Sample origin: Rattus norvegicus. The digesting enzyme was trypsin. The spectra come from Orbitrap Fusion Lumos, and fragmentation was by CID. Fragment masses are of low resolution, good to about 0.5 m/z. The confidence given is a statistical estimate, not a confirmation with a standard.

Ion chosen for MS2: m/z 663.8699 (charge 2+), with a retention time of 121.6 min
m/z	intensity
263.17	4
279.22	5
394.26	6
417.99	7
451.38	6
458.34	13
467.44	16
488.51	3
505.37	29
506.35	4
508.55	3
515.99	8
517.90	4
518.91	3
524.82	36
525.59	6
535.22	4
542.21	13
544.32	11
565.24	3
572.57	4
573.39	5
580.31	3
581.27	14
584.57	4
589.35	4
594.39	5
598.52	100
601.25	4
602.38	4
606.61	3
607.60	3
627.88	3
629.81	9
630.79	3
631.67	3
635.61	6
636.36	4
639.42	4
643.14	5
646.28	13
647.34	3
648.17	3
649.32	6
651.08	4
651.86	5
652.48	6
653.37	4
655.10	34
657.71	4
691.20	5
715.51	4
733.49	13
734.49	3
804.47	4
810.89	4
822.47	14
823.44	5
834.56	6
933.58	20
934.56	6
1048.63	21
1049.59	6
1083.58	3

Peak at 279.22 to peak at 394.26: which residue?
For a gap of 115.04, the match is aspartate (D), with residue mass 115.03.

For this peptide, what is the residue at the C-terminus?
That is leucine or isoleucine (L/I).

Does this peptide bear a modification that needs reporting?
Yes. Modification list: a TMTpro tag on the N-terminus.

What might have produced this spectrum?
- (tmtpro)-SIPMTVDFI | 0.99

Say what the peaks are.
{"279.22": "y2", "394.26": "y3", "505.37": "b2", "506.35": "b2 isotope", "594.39": "y5", "602.38": "b3", "655.10": "precursor-H2O^2", "715.51": "b4-H2O", "733.49": "b4", "734.49": "b4 isotope", "804.47": "y7-H2O", "822.47": "y7", "823.44": "y7 isotope", "834.56": "b5", "933.58": "b6", "934.56": "b6 isotope", "1048.63": "b7", "1049.59": "b7 isotope"}

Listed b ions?
b2, b3, b4, b5, b6 and b7.

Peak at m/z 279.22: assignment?
m/z 279.22 = y2; the last 2 residues (FI), charge 1+.